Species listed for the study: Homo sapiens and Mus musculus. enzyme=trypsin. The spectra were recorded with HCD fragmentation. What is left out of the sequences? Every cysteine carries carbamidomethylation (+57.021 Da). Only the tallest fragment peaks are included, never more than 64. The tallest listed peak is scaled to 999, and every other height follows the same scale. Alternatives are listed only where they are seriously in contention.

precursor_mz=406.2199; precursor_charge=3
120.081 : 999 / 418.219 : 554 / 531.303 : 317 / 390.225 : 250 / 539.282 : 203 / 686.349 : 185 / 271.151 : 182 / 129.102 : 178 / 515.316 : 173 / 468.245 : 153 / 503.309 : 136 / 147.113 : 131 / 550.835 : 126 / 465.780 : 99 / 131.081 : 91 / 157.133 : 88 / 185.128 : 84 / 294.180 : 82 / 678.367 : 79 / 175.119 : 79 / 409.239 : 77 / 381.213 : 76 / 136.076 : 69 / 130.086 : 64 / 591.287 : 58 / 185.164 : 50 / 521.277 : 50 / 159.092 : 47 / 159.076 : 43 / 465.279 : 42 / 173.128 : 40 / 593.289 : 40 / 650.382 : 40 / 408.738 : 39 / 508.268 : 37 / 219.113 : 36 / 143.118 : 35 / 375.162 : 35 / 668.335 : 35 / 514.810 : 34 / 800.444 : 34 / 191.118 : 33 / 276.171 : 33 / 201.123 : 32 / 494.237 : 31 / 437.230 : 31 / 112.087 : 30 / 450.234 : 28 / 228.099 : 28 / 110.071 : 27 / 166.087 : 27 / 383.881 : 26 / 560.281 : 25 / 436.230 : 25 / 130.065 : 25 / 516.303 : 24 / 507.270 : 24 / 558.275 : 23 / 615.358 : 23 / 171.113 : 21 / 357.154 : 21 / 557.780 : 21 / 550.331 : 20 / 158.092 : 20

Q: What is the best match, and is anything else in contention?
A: RNFLFASSFK
Conf.: 0.99

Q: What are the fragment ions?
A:
147.113,y1
294.180,y2
381.213,y3
468.245,y4
539.282,y5
686.349,y6
271.151,b2
418.219,b3
531.303,b4
678.367,b5
129.102,y1-H2O
130.086,y1-NH3
276.171,y2-H2O
450.234,y4-H2O
668.335,y6-H2O
390.225,a3
503.309,a4
131.081,int(AS-CO)
159.076,int(AS)
191.118,int(FA-CO)
219.113,int(FA)
112.087,Imm-R-NH3
120.081,Imm-F

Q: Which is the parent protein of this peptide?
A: Leucine-rich glioma-inactivated protein 1 (LGI1, O95970, Homo sapiens), residues 533 to 542 (not unique: other genes encoding it, 1).

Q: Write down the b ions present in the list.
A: b2, b3, b4 and b5.

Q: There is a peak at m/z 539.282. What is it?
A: m/z 539.282 is y5: the last 5 residues (ASSFK), charge 1+.